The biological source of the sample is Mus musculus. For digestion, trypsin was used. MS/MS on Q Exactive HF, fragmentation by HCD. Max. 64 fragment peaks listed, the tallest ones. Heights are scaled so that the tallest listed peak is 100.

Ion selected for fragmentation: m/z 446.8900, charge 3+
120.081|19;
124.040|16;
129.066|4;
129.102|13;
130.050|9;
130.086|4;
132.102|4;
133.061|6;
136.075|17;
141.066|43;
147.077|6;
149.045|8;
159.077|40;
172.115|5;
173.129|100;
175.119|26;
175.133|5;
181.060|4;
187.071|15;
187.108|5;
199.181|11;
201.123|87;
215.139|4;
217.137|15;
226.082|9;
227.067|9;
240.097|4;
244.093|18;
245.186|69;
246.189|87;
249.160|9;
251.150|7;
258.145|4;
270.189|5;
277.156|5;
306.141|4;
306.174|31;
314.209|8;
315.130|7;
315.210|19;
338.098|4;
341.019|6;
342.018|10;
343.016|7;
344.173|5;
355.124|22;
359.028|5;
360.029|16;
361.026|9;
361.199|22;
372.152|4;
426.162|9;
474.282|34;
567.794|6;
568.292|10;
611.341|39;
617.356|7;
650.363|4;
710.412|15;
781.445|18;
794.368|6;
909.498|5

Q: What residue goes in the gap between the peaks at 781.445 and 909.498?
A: The gap comes to 128.053. The residue that fits is glutamine (Q), residue mass 128.059.

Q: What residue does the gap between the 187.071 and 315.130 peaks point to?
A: The spacing comes out at 128.059. That corresponds to glutamine (Q), residue mass 128.059.

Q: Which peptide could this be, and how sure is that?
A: GEQDQAVHLWR (0.99)

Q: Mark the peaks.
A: 175.119: y1; 361.199: y2; 474.282: y3; 611.341: y4; 306.174: y4^2; 710.412: y5; 781.445: y6; 909.498: y7; 187.071: b2; 315.130: b3; 344.173: y2-NH3; 567.794: y9-H2O^2; 159.077: a2; 372.152: internal QDQ

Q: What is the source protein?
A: Protein NipSnap homolog 1 (Nipsnap1, O55125), residues 117 to 127; number of other genes with the same peptide: 1.